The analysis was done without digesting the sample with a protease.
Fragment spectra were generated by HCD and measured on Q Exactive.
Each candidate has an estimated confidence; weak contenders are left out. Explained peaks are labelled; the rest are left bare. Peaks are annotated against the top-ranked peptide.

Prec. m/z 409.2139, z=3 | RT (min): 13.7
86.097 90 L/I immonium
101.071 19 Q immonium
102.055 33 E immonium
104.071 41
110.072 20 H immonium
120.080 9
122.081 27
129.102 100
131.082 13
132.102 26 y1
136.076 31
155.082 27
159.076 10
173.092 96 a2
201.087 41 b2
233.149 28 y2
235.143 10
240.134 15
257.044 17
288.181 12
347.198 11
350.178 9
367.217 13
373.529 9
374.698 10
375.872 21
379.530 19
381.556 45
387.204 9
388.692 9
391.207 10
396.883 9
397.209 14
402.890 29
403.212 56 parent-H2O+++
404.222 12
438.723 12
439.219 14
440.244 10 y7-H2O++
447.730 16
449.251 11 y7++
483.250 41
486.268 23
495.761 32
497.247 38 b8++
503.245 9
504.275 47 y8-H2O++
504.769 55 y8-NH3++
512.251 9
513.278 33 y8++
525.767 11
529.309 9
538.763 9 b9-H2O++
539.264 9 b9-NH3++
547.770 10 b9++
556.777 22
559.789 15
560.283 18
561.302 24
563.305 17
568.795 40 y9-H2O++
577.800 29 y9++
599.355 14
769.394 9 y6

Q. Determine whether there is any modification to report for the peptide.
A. None.

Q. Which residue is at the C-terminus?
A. Leucine or isoleucine, L/I.

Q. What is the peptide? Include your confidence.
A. AEQKDRQHTL (confident)